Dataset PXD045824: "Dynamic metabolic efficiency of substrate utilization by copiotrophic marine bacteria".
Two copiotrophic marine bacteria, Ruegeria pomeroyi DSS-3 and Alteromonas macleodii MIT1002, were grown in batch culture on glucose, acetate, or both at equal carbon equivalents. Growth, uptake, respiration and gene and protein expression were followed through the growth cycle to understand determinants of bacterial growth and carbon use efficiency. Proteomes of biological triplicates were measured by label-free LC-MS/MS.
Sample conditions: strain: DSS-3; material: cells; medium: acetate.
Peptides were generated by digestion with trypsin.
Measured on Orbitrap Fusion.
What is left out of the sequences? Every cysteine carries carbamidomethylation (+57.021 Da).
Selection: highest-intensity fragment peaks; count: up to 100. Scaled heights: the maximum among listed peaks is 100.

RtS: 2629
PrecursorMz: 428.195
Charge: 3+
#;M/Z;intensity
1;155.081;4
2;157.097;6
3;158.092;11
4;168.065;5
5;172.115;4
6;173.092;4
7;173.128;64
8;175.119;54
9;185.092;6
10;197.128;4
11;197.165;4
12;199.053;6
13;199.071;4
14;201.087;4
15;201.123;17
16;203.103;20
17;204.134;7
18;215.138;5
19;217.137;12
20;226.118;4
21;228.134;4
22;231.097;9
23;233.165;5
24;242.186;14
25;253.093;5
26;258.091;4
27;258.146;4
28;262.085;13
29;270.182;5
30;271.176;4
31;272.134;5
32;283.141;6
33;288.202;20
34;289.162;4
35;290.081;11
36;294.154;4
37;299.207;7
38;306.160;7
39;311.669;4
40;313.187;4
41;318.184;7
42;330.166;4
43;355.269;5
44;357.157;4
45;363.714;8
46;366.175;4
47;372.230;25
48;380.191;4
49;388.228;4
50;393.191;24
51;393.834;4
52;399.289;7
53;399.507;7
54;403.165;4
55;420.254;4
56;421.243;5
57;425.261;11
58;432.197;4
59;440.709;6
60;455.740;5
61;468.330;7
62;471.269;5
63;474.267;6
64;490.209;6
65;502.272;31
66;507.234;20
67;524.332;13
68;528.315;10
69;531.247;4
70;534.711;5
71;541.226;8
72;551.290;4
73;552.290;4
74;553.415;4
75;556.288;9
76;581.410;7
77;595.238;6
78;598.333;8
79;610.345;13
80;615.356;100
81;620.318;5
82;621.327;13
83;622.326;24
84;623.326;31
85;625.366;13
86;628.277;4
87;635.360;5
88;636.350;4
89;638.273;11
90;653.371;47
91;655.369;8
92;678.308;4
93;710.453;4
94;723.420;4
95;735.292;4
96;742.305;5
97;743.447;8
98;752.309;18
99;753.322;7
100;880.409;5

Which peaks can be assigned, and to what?
175.12 is y1; 306.16 is y2; 393.19 is y3; 507.23 is y4; 638.27 is y5; 752.31 is y6; 880.41 is y7; 440.71 is y7++; 290.08 is b2; 403.17 is b3; 158.09 is y1-NH3; 490.21 is y4-NH3; 735.29 is y6-NH3; 432.20 is y7-NH3++; 628.28 is b5-NH3; 262.09 is a2

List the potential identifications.
CEIKNMNSMR
P(correct): 0.99
Probably mixed in: LKLNVNR (2+), giving 242.19 is b2; 289.16 is y2; 355.27 is b3; 388.23 is y3; 502.27 is y4; 615.36 is y5; 743.45 is y6